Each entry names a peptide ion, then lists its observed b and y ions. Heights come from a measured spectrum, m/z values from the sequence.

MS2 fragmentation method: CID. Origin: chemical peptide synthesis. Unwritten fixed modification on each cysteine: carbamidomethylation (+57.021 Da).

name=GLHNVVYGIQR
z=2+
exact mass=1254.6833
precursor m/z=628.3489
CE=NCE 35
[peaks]
(303.178 4)(y2+) (308.172 11)(b3+) (416.262 3)(y3+) (422.215 11)(b4+)
(473.283 23)(y4+) (474.767 3)(y8++) (521.283 34)(b5+) (543.296 100)(y9++)
(599.838 6)(y10++) (620.352 23)(b6+) (636.346 38)(y5+) (735.415 70)(y6+)
(783.415 16)(b7+) (834.483 31)(y7+) (840.436 3)(b8+) (948.526 49)(y8+)
(953.520 6)(b9+) (1081.579 3)(b10+) (1085.585 2)(y9+)
END

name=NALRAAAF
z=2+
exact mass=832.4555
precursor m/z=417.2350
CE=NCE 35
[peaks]
(166.086 64)(y1+) (186.087 27)(b2+) (237.123 42)(y2+) (299.171 18)(b3+)
(308.160 2)(y3+) (324.695 1)(y6++) (334.696 22)(b7++) (360.214 11)(y7++)
(379.198 41)(y4+) (455.272 10)(b4+) (526.310 4)(b5+) (535.299 35)(y5+)
(597.347 53)(b6+) (648.383 83)(y6+) (668.384 100)(b7+) (719.420 2)(y7+)
END

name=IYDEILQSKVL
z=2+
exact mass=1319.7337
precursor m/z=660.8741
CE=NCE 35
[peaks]
(231.170 8)(y2+) (277.155 2)(b2+) (344.224 7)(y6++) (359.265 2)(y3+)
(392.182 2)(b3+) (446.297 5)(y4+) (521.224 5)(b4+) (545.793 39)(b9++)
(574.356 7)(y5+) (595.327 100)(b10++) (604.332 6)(y10++) (634.308 14)(b5+)
(687.440 6)(y6+) (747.392 12)(b6+) (800.524 2)(y7+) (875.451 11)(b7+)
(929.567 2)(y8+) (962.483 8)(b8+) (1044.594 5)(y9+) (1090.578 58)(b9+)
(1189.646 13)(b10+)
END

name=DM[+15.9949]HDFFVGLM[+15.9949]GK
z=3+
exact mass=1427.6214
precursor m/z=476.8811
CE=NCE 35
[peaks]
(261.141 5)(y5++) (310.675 22)(y6++) (331.616 2)(b5++) (351.170 5)(y3+)
(384.210 5)(y7++) (405.150 17)(b6++) (454.684 69)(b7++) (457.744 2)(y8++)
(464.254 12)(y4+) (515.155 1)(b4+) (521.275 100)(y5+) (539.737 2)(b9++)
(613.254 3)(b10++) (620.344 23)(y6+) (657.305 2)(y11++) (662.224 5)(b5+)
(767.412 1)(y7+) (809.292 21)(b6+) (908.361 2)(b7+)
END